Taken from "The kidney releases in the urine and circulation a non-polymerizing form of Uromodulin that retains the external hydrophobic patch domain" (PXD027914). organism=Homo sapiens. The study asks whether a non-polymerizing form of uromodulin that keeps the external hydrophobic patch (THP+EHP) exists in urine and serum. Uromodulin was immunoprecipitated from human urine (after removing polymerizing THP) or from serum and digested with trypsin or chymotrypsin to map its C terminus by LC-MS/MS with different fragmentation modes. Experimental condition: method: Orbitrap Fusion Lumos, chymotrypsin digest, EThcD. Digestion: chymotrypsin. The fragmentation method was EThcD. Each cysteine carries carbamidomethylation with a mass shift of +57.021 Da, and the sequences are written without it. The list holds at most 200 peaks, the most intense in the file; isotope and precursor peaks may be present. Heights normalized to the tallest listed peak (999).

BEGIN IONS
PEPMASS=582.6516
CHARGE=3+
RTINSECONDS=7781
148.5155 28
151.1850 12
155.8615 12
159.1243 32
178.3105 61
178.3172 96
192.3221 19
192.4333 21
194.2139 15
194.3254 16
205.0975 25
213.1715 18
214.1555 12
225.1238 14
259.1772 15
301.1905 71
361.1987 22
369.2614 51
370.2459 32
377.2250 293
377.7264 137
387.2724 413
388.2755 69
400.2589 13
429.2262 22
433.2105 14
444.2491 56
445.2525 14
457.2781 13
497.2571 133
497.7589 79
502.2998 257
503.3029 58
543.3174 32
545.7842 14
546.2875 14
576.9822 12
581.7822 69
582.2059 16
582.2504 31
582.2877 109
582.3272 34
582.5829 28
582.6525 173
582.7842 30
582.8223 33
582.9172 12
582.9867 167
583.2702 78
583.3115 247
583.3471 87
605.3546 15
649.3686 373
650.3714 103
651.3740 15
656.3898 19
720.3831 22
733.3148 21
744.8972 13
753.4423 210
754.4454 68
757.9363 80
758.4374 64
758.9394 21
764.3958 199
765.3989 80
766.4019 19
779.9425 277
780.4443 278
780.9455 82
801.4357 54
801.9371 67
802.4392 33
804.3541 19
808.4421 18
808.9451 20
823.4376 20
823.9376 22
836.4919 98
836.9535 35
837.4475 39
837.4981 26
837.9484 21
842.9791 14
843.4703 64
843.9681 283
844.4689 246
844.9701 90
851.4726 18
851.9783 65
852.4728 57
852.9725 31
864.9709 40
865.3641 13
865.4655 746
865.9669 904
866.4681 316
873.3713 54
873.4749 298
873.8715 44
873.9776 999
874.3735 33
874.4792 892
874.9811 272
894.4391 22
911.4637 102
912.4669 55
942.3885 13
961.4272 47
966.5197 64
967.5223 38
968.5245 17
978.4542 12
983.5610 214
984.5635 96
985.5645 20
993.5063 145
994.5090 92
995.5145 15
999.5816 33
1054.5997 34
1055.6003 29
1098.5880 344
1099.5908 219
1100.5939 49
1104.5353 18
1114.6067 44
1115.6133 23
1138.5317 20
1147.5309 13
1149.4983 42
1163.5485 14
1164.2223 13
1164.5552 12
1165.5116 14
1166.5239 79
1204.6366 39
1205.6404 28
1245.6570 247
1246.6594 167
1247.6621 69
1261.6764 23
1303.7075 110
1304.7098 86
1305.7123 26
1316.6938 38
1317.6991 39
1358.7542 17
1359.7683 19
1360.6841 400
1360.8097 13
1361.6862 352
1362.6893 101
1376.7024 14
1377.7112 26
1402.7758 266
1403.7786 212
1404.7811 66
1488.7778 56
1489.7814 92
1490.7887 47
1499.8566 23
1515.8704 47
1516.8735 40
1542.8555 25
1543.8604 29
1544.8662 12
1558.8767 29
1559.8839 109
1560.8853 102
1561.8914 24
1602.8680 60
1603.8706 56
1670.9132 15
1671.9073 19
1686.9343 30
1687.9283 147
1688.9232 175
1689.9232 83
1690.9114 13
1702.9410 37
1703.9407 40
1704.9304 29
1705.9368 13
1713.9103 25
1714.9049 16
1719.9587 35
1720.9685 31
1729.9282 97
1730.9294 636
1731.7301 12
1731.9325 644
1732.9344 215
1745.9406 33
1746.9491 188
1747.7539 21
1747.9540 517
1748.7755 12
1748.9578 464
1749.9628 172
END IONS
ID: QLKDFDFVPPVVRW (confidence 99%)
Chemical formula: C85H124N20O20
Calculated monoisotopic mass: 1744.9301 Da
Error: +1.7 ppm
Matched intensity: 41%
Cleavages seen: 13 of 13
Protein: Complement C3 (C3, P01024)
Position in protein: 1242-1255
Precursor neutral mass: 1744.933 Da
Peak identities: 387.27 is c3, 1360.68 is z11, 649.37 is c5, 1361.69 is z11+H, 1098.59 is z9, 873.47 is precursor²⁺, 377.23 is y6²⁺, 780.44 is c13²⁺ isotope, 779.94 is c13²⁺, 1402.78 is c12, 502.30 is c4, 1245.66 is z10, 1099.59 is z9+H, 983.56 is z8, 1403.78 is c12 isotope, 753.44 is y6, 764.40 is c6, 582.65 is precursor³⁺, 1246.66 is z10+H, 993.51 is b8, 377.73 is y6²⁺ isotope, 497.26 is b8²⁺, 1303.71 is c11, 650.37 is c5 isotope, 911.46 is c7, 1362.69 is z11+H isotope, 836.49 is z7, 984.56 is z8+H, 1489.78 is z12+H, 994.51 is b8 isotope, 1304.71 is c11 isotope, 780.95 is c13²⁺ 2nd isotope, 765.40 is c6 isotope, 497.76 is b8²⁺ isotope, 1247.66 is z10+H isotope, 388.28 is c3 isotope, 754.45 is y6 isotope, 801.94 is z13²⁺ isotope, 1404.78 is c12 2nd isotope, 1602.87 is z13+H, 503.30 is c4 isotope, 1603.87 is z13+H isotope, 444.25 is z3, 1488.78 is z12, 912.47 is c7 isotope, 801.44 is z13²⁺, 1100.59 is z9+H isotope, 1490.79 is z12+H isotope, 1114.61 is y9, 1204.64 is c10, 802.44 is z13²⁺ 2nd isotope, 1745.94 is precursor, 999.58 is y8, 370.25 is b3, 543.32 is z4, 1558.88 is c13, 1205.64 is c10 isotope, 837.50 is z7+H, 1305.71 is c11 2nd isotope, 205.10 is y1, 1261.68 is y10, 1115.61 is y9 isotope, 361.20 is y2, 894.44 is b7, 985.56 is z8+H isotope, 766.40 is c6 2nd isotope, 656.39 is y5, 651.37 is c5 2nd isotope, 995.51 is b8 2nd isotope, 259.18 is c2, 225.12 is b2-NH3, 445.25 is z3 isotope, 1376.70 is y11, 546.29 is b9²⁺ isotope, 545.78 is b9²⁺, 744.90 is z12²⁺, 576.98 is precursor-NH3³⁺, 214.16 is a2